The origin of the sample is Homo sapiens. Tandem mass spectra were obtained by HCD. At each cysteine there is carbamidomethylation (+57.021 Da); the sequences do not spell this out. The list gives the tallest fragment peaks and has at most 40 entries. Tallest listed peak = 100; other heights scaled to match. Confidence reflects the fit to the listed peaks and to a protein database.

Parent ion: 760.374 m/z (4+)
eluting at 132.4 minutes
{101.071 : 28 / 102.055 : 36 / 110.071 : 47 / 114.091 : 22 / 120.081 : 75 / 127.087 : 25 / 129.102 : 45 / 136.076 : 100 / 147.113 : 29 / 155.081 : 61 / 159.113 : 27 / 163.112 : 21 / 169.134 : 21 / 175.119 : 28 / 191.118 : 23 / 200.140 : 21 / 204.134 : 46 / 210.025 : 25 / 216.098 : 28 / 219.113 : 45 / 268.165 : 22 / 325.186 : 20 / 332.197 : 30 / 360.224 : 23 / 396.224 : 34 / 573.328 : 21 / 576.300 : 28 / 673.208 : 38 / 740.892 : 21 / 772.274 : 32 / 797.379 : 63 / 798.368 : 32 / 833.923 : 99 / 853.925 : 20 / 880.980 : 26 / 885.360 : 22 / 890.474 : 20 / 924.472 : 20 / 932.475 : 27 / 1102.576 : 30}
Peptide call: GPLQSGEESTGTNIGEALGHGLGDALSEGVGK at M+1
Probability correct: 90%
PTMs: none
Elemental formula: C126H205N37O50
Calculated monoisotopic mass: 3036.4636 Da
Share of listed intensity explained: 47%
Backbone bonds with an ion: 13 of 31
Order not fixed by the main ion series: G1-P2, S5-E8, S9-N13, G15-E16, A17-H20, G21-L22, G23-L26, S27-E28, G29-V30
Matched peaks:
101.071 → immonium Q
102.055 → immonium E
110.071 → immonium H
127.087 → a2
129.102 → y1-H2O
147.113 → y1
155.081 → b2
204.134 → y2
268.165 → b3
360.224 → y4
396.224 → b4
576.300 → y6
740.892 → y16^2
798.368 → b8
833.923 → y18^2
890.474 → y19^2
932.475 → y10
1102.576 → y12